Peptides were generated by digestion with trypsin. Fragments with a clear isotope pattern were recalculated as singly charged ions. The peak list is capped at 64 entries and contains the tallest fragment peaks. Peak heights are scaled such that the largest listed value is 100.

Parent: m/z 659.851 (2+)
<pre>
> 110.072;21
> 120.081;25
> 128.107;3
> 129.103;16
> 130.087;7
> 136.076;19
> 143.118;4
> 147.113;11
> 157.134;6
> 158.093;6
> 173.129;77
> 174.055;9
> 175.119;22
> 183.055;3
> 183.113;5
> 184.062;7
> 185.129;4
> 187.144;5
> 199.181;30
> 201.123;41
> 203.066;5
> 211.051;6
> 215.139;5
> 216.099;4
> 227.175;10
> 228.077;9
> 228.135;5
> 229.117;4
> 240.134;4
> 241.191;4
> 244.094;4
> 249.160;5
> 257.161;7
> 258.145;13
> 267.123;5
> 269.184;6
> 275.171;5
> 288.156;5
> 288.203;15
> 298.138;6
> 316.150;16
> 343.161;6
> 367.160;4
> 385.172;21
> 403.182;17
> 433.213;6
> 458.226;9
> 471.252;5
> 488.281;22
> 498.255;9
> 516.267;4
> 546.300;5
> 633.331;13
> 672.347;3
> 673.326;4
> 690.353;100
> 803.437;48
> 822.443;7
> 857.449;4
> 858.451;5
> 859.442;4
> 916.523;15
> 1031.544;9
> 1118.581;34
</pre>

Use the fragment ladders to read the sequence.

The precursor at m/z 659.851, charge 2+, has a neutral mass of 1317.687 Da.

y series, read from the C-terminus, beginning at water plus a proton (19.018):
y1 175.119: +156.101 = R
y(n) 433.213: +258.094 = maybe E + E
y(n) 546.300: +113.087 = L/I
y(n) 633.331: +87.031 = S
y(n) 690.353: +57.022 = G
y(n) 803.437: +113.084 = L/I
y(n) 916.523: +113.086 = L/I
y(n) 1031.544: +115.021 = D
y(n) 1118.581: +87.037 = S
Whole peptide (MH+) minus the last y ion: 200.11 = a gap that may be L/I + S, or T + V (this step gives no order)

b ladder, read from the N-terminal end, beginning with a proton (1.007):
b2 201.123: +200.116 = a gap that may be L/I + S, or T + V (this step gives no order)
b3 288.156: +87.033 = S
b4 403.182: +115.026 = D
b5 516.267: +113.085 = L/I

The steps fix {200.116}SDLLGSL{258.094}R, where a mass stands for residues that they leave open. I and L are not distinguished.

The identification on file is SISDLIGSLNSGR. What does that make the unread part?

Gap 200.116 -> SI (200.116)
Gap 258.094 -> NSG (258.096)
Its calculated mass is 1317.689 Da, and the precursor gives 1317.687.

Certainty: 0.99
Annotated peaks:
- 158.093: y1-NH3
- 173.129: a2
- 175.119: y1
- 183.113: b2-H2O
- 199.181: internal LI-CO
- 201.123: b2
- 203.066: internal SD
- 227.175: internal LI
- 228.135: internal LN
- 229.117: internal DL
- 240.134: internal IGS-H2O
- 258.145: internal IGS
- 288.156: b3
- 298.138: internal ISD-H2O
- 316.150: internal ISD
- 385.172: b4-H2O
- 403.182: b4
- 433.213: y4
- 498.255: b5-H2O
- 516.267: b5
- 546.300: y5
- 633.331: y6
- 672.347: y7-H2O
- 673.326: y7-NH3
- 690.353: y7
- 803.437: y8
- 916.523: y9
- 1031.544: y10
- 1118.581: y11